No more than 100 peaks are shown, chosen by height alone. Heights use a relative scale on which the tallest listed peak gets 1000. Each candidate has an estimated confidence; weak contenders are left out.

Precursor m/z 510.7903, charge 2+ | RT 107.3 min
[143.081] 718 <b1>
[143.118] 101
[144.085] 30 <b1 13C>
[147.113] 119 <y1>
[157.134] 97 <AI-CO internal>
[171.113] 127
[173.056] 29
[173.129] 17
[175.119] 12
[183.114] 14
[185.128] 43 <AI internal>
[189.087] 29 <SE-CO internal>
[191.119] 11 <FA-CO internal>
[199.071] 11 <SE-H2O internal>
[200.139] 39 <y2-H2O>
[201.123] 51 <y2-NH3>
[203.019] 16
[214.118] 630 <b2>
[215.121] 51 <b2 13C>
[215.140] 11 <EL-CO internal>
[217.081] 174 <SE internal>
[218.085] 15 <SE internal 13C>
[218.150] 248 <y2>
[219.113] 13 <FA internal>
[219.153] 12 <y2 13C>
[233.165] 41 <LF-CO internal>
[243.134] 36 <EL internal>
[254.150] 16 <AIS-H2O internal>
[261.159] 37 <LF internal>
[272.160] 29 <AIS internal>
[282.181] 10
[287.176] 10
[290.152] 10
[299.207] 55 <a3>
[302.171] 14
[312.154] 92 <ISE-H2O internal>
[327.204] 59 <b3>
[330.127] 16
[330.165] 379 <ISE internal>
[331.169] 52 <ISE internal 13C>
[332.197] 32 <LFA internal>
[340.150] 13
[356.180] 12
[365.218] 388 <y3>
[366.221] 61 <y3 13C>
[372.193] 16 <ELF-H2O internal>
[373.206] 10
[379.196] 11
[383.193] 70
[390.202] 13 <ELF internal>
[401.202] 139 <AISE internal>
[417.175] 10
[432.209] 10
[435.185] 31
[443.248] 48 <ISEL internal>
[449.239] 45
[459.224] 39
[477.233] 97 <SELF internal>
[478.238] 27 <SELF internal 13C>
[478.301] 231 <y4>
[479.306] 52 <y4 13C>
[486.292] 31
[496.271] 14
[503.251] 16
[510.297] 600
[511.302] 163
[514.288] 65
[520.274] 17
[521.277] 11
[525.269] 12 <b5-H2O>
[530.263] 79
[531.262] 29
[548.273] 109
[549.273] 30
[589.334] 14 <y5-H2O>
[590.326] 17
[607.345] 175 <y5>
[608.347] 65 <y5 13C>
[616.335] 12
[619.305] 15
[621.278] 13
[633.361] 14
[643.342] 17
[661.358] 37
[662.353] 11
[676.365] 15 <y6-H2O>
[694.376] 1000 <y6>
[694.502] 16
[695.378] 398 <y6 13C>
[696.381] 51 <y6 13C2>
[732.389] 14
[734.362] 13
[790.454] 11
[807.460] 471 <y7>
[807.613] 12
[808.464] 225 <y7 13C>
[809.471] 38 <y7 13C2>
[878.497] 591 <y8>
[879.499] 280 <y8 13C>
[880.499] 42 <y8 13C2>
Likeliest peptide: (+43.01)-VAISELFAK (prob. 0.90)
Modifications: carbamylation on the N-terminus
Calculated monoisotopic mass: 1019.5651 Da
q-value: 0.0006
From protein: Nucleolin (Ncl, P13383)
Protein positions: 329-337
Stretches of unproven order: none

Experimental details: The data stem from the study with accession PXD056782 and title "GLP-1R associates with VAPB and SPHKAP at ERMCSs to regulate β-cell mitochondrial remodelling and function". Species sampled: Rattus norvegicus. Cleavage enzyme: trypsin. Mass spectrometer Q Exactive, fragmentation HCD.